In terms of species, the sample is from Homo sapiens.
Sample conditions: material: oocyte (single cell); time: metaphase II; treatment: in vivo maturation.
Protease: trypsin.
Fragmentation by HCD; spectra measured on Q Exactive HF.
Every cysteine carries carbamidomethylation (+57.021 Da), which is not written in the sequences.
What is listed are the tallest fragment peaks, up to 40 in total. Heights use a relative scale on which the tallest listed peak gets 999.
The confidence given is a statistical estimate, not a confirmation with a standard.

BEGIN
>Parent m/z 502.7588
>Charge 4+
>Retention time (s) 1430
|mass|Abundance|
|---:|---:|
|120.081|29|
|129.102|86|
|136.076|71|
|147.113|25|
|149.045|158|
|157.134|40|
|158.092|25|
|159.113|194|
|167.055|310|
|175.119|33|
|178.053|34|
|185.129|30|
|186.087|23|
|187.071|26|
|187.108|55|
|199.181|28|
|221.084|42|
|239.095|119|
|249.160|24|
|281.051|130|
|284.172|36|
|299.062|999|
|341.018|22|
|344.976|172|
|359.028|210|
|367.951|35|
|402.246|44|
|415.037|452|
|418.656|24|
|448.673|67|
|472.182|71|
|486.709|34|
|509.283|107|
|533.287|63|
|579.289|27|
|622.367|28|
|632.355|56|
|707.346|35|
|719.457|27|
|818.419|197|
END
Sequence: MKPGATGESDLAEVLPQHK
Probability: 60%
Runners-up: none
Explained peaks: 129.10 = y1-H2O; 147.11 = y1; 284.17 = y2; 509.28 = y4; 622.37 = y5